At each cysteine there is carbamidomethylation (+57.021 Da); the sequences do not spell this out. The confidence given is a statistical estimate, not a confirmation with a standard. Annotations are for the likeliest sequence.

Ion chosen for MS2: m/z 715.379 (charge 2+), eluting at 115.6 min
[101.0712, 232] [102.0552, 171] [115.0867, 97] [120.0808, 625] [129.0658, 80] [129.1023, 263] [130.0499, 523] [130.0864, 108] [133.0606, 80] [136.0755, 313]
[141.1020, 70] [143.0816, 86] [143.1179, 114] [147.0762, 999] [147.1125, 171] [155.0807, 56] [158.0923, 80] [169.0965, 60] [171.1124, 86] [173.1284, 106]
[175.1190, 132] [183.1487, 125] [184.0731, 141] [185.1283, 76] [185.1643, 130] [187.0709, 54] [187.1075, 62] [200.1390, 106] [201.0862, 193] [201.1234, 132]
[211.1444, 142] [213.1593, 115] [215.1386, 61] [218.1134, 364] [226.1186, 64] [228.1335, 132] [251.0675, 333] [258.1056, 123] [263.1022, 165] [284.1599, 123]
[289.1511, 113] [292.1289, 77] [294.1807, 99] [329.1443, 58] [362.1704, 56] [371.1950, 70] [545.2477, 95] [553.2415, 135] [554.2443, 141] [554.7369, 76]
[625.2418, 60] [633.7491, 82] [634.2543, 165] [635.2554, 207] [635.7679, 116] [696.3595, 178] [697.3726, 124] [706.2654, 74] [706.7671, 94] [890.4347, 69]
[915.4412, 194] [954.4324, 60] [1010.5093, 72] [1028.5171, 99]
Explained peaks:
147.0762: y1 +Q
218.1134: y2 +A
289.1511: y3 +A
201.1234: b2 +IS
915.4412: b9
1028.5171: b10 +L
129.0658: y1-H2O
130.0499: y1-NH3
201.0862: y2-NH3
284.1599: b3-H2O
1010.5093: b10-H2O
173.1284: a2
329.1443: QEA internal
371.1950: AADL internal
101.0712: Imm-Q
102.0552: Imm-E
First choice: ISTVQEAADLIAAQ
Match confidence: probable
Formula: C61H104N16O23
Share of listed intensity explained: 37%
Species: Chlorella vulgaris
Measured neutral mass: 1428.743 Da
Peptide ends: one end was not made by the enzyme
Stretches of unproven order: I1-S2, T3-D9

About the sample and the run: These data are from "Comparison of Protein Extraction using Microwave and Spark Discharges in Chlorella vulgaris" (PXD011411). Source organism: Chlorella vulgaris. Experimental condition: material: whole cells; treatment: spark discharge; extract: pellet; time: directly processed. Proteins were digested with trypsin. MS/MS on Q Exactive, fragmentation by HCD.